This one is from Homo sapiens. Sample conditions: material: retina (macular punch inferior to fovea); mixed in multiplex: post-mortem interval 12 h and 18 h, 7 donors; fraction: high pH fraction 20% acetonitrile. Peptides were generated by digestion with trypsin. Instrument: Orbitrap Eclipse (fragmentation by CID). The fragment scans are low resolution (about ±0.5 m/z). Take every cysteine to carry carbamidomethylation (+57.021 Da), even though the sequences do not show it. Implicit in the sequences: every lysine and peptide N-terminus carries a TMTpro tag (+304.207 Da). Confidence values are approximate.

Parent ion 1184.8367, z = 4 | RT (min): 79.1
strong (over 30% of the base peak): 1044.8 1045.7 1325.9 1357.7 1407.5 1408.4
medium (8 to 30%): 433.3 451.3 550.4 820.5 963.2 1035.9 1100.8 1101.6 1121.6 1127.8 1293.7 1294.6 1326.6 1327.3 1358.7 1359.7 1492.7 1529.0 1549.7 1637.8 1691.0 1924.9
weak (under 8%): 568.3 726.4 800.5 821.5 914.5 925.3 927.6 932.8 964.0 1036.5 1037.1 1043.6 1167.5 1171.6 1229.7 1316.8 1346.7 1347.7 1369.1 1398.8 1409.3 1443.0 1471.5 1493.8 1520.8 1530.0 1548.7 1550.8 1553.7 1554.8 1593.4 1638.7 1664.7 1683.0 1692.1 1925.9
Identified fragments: y_1 +K (451.3) | y_2 +V (550.4) | y_4 +SY (800.5) | y_5 +N (914.5) | y_6 +E (1043.6) | y_16(2+) (1044.8) | y_19(2+) +EQL (1229.7) | y_22(2+) +PEE (1407.5) | y_23(2+) +A (1443.0) | y_24(2+) +G (1471.5) | b_1 +Q (433.3) | b_9 (1171.6) | b_11 +GE (1357.7) | b_13 +PV (1553.7) | b_14-NH3 (1664.7) | b_13 isotope (1554.8)
Interpretation: QPPGSEEAAGEPVQNGAPEEEQLPPESSYSLLAENSYVK
Posterior probability: 90%
Chemical formula: C194[13C]14H321N47[15N]4O74 | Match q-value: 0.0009 | Protein match: AP-3 complex subunit delta-1 (AP3D1, O14617) | Observed mass: 4735.318 Da | Residues whose order the peaks leave open: P2-A9, G10-E11, P12-V13, Q14-N15, P18-E20, E21-L23, P24-A33, S36-Y37